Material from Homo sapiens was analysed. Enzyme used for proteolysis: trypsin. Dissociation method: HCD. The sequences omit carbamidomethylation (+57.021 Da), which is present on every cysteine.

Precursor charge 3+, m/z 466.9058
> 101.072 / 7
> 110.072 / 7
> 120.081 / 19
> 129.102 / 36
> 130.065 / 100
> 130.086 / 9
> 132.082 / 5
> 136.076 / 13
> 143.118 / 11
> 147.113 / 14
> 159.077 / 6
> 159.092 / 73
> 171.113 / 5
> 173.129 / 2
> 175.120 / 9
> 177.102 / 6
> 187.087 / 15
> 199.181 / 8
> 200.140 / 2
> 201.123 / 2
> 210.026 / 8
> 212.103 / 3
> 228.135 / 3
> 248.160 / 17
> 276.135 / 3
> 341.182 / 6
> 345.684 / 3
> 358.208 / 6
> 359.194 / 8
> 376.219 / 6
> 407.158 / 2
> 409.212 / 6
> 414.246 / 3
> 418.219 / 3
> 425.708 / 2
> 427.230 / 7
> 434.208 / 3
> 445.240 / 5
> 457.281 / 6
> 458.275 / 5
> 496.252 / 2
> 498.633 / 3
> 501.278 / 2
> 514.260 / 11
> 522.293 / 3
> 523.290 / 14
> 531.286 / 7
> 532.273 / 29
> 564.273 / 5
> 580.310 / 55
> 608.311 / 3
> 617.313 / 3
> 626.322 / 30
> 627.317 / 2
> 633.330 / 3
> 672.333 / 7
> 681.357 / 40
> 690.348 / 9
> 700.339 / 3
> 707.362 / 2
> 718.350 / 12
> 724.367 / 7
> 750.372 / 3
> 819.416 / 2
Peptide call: KAGSTSWTGFQTK [very strong]
Modified residues: none | Molecular formula: C62H95N17O20 | Calculated monoisotopic mass: 1397.6939 Da | Mass error: +1.2 ppm | Backbone bonds with an ion: 9 of 12 | Species: Homo sapiens
Assigned peaks:
Imm-Q	101.072
Imm-F	120.081
y(1)-H2O	129.102
y(1)-NH3	130.086
y(1)	147.113
int(TG)	159.077
Imm-W	159.092
b(2)	200.140
y(2)	248.160
int(FQ)	276.135
y(6)++	341.182
y(3)-H2O	358.208
y(3)-NH3	359.194
y(3)	376.219
y(7)-NH3++	425.708
b(5)-H2O	427.230
b(5)	445.240
b(6)-H2O	514.260
y(4)	523.290
b(6)	532.273
y(5)	580.310
y(6)	681.357
b(7)-H2O	700.339
b(7)	718.350